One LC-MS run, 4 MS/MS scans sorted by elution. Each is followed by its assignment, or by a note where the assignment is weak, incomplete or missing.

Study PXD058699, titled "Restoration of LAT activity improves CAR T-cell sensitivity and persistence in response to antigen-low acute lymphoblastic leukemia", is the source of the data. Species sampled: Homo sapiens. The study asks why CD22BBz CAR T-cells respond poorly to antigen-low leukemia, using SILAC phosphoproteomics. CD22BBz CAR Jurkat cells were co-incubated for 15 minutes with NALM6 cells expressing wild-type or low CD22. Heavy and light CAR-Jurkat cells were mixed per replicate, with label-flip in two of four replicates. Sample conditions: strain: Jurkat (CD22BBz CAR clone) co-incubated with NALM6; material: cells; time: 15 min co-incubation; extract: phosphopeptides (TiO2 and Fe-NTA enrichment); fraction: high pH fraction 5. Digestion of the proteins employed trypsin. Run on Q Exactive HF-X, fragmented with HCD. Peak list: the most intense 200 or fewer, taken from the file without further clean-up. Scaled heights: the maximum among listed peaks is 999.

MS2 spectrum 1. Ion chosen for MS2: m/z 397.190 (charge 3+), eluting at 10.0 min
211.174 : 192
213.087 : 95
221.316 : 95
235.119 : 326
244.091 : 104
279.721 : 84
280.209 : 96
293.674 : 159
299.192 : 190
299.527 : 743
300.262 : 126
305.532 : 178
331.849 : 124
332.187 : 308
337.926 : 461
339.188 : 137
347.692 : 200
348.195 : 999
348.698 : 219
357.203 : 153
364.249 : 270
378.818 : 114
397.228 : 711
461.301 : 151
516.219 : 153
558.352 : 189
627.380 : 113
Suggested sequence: ETPHS(+79.97)PPGGVK(+4.03)
Confidence: tentative, 55%
Alternative assignments: ET(+79.97)PHSPPGGVK(+4.03) (speculative, 35%)
Too few site-determining ions to place the modification firmly.
Annotation for the leading candidate:
364.249 y4
461.301 y5
558.352 y6
627.380 y7-98
213.087 b2-18

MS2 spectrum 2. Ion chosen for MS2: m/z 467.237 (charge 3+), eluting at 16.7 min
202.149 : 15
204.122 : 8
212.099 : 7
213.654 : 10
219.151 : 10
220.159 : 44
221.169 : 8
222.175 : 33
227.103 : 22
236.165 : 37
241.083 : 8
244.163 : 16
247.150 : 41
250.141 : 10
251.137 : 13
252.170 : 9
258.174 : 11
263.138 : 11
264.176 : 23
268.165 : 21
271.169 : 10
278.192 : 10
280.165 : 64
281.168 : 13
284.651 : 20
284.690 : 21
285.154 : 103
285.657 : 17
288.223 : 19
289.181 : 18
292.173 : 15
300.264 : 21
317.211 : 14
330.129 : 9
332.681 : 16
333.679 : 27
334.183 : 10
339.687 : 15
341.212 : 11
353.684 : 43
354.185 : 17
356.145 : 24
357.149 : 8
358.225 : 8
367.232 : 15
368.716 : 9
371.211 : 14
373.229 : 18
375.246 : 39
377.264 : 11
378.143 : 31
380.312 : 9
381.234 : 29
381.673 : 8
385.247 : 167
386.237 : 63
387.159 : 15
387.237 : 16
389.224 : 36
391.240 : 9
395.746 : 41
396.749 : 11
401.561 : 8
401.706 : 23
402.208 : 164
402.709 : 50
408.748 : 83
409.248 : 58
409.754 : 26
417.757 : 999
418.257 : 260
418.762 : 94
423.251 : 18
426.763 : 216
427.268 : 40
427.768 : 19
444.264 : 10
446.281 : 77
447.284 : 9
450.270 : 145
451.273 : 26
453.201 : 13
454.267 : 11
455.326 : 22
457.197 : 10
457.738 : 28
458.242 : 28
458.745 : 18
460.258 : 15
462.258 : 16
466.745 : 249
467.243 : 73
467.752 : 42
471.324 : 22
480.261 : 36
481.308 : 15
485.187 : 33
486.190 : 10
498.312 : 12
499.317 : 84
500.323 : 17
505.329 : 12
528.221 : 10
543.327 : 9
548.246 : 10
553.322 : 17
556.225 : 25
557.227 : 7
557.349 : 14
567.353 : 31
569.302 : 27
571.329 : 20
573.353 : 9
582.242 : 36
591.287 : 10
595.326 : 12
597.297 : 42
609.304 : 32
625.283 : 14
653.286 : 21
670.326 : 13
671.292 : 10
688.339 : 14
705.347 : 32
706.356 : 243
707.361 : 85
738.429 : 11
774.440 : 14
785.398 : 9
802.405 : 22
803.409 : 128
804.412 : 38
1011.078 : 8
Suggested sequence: SK(+4.03)S(+79.97)PLPPEEEAK(+4.03)
Confidence: good, 95%
Explained intensity: 26%
Cleavages seen: 8 of 11
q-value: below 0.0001
Annotation:
222.175 y2
480.261 y4
609.304 y5
706.356 y6
353.684 y6^2+
803.409 y7
402.208 y7^2+
220.159 b2
387.159 b3
597.297 b5
625.283 b11^2+
591.287 y5-18
785.398 y7-18
202.149 b2-18
289.181 b3-98
386.237 b4-98
499.317 b5-98
569.302 a5
330.129 internal EEA
356.145 internal PEE
378.143 internal S(+79.97)PL
453.201 internal PPEE
485.187 internal PEEE
556.225 internal PEEEA
582.242 internal PPEEE
354.185 y6^2+ isotope
357.149 internal PEE isotope
387.237 b4-98 isotope
402.709 y7^2+ isotope
486.190 internal PEEE isotope
500.323 b5-98 isotope
557.227 internal PEEEA isotope
707.361 y6 isotope
804.412 y7 isotope

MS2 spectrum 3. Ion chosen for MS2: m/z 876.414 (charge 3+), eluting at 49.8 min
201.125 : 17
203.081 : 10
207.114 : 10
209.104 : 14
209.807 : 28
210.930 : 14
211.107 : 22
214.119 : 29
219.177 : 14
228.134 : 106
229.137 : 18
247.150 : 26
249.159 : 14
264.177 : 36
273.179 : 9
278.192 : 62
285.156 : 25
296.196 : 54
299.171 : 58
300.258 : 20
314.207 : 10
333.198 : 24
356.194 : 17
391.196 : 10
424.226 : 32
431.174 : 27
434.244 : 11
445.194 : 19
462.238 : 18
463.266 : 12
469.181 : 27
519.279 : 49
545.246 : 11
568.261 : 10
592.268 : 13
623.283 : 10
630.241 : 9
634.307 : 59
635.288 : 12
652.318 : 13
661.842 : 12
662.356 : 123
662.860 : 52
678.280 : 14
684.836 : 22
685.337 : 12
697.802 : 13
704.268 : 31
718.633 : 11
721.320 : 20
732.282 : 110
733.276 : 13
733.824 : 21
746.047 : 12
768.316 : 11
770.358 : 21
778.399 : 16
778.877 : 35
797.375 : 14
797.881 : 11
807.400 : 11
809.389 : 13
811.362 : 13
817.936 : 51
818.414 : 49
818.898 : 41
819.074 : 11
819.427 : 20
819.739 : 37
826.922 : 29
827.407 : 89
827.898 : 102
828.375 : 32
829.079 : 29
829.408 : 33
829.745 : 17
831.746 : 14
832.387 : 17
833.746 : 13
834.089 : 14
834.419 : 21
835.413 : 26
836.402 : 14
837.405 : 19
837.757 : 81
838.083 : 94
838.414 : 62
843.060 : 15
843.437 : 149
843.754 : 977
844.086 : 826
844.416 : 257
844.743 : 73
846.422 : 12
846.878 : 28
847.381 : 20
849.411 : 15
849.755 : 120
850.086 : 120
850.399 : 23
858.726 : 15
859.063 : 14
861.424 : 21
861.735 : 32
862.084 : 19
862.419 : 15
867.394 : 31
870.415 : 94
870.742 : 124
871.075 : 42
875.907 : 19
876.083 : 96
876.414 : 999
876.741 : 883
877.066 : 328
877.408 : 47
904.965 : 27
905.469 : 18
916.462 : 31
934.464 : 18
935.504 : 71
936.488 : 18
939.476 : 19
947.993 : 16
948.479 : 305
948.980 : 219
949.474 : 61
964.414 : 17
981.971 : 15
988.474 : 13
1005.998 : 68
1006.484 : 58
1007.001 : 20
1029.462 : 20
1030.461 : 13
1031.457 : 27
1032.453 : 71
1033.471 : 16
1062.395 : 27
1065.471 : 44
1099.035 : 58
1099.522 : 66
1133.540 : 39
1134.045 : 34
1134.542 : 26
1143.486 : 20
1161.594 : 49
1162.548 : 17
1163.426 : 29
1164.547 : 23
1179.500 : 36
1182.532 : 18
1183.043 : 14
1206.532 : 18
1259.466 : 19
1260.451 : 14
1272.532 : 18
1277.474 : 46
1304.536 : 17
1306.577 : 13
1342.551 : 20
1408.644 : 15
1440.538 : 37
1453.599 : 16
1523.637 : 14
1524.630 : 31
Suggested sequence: TR(+6.02)S(+79.97)WDSSSPVDR(+6.02)PEPEAASPTTR(+6.02)
Confidence: good, 90%
Explained intensity: 62%
Cleavages seen: 9 of 22
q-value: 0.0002
Annotation:
935.504 y9
1161.594 y11
662.356 y12^2+
817.936 y15^2+
904.965 y17^2+
948.479 y18^2+
1005.998 y19^2+
1099.035 y20^2+
1182.532 y21^2+
264.177 b2
431.174 b3
732.282 b5
1304.536 b11
733.824 b12^2+
846.878 b14^2+
463.266 y4-17
939.476 y18-18^2+
1133.540 y21-98^2+
247.150 b2-17
333.198 b3-98
519.279 b4-98
634.307 b5-98
1206.532 b11-98
684.836 b12-98^2+
846.422 b15-98^2+
981.971 b18-98^2+
1065.471 b19-18^2+
843.754 prec-98^3+
870.415 prec-18^3+
876.414 prec^3+
662.860 y12^2+ isotope
685.337 b12-98^2+ isotope
844.086 prec-98^3+ isotope
844.416 prec-98^3+ 2nd isotope
844.743 prec-98^3+ 3rd isotope
847.381 b14^2+ isotope
870.742 prec-18^3+ isotope
871.075 prec-18^3+ 2nd isotope
876.741 prec^3+ isotope
905.469 y17^2+ isotope
948.980 y18^2+ isotope
949.474 y18^2+ 2nd isotope
1134.045 y21-98^2+ isotope
1134.542 y21-98^2+ 2nd isotope
1183.043 y21^2+ isotope

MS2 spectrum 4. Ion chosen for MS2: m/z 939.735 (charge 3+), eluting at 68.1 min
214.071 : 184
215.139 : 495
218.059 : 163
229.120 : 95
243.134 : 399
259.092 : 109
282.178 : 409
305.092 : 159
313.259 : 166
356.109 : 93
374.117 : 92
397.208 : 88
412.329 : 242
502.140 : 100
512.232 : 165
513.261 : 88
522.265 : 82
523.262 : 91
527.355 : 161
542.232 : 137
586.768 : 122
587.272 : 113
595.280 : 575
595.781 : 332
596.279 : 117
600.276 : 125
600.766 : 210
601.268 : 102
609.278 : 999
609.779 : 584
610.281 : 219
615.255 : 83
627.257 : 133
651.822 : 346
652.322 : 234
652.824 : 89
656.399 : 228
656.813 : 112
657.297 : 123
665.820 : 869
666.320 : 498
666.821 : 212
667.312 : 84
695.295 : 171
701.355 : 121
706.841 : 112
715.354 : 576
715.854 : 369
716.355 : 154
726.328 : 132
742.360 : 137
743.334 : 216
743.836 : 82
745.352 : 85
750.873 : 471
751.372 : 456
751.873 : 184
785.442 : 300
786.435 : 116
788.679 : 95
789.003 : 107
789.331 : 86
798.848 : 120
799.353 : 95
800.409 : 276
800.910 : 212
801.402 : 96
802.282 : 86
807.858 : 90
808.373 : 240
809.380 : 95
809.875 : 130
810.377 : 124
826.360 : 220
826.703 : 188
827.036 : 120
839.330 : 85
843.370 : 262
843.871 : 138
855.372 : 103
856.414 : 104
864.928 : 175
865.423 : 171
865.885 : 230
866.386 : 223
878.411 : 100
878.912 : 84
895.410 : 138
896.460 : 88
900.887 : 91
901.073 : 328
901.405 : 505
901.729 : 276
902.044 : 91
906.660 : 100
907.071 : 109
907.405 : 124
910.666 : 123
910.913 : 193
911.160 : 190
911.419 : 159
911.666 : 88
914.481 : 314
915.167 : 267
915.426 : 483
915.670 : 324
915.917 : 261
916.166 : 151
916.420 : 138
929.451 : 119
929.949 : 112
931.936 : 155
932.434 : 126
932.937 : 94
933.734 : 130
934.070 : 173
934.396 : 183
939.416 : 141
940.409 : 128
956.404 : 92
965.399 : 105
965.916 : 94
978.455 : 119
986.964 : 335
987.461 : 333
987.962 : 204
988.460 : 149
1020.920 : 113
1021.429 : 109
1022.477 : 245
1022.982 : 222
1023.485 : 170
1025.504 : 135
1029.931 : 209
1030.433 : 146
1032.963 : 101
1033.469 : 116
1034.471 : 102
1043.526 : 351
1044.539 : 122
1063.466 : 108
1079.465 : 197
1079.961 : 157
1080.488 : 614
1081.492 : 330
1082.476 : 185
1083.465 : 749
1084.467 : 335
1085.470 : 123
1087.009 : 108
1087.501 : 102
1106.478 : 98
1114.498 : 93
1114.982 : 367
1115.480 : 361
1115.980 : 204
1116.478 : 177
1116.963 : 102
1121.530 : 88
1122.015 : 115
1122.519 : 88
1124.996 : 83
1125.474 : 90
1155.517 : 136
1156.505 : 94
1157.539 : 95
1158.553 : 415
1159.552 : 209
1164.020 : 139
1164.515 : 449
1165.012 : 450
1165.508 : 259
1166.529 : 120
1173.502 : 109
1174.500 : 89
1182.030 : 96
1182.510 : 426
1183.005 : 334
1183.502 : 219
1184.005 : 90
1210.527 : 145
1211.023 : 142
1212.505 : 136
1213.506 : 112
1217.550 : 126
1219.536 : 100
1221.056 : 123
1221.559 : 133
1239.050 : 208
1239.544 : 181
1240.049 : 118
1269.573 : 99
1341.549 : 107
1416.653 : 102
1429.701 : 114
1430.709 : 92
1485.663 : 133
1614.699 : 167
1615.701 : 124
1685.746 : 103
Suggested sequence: ELLDS(+79.97)DSDK(+4.03)PC(+57.02)K(+4.03)EEPMEVDDDMK(+4.03)
Confidence: good, 85%
Alternative assignments: ELLDSDS(+79.97)DK(+4.03)PC(+57.02)K(+4.03)EEPMEVDDDMK(+4.03) (speculative, 10%)
Too few site-determining ions to place the modification firmly.
Explained intensity: 19%
Cleavages seen: 13 of 22
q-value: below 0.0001
Annotation for the leading candidate:
282.178 y2
397.208 y3
512.232 y4
627.257 y5
726.328 y6
855.372 y7
1083.465 y9
542.232 y9^2+
1212.505 y10
1341.549 y11
865.885 y14^2+
931.936 y15^2+
1032.963 y17^2+
243.134 b2
1124.996 y19-98^2+
1182.510 y20-98^2+
1239.050 y21-98^2+
1219.536 b21-98^2+
215.139 a2
907.071 prec-98^3+
933.734 prec-18^3+
745.352 internal PC(+57.02)K(+4.03)EEP
866.386 y14^2+ isotope
907.405 prec-98^3+ isotope
932.434 y15^2+ isotope
932.937 y15^2+ 2nd isotope
934.070 prec-18^3+ isotope
934.396 prec-18^3+ 2nd isotope
1033.469 y17^2+ isotope
1084.467 y9 isotope
1085.470 y9 2nd isotope
1183.005 y20-98^2+ isotope
1183.502 y20-98^2+ 2nd isotope
1184.005 y20-98^2+ 3rd isotope
1213.506 y10 isotope
1239.544 y21-98^2+ isotope
1240.049 y21-98^2+ 2nd isotope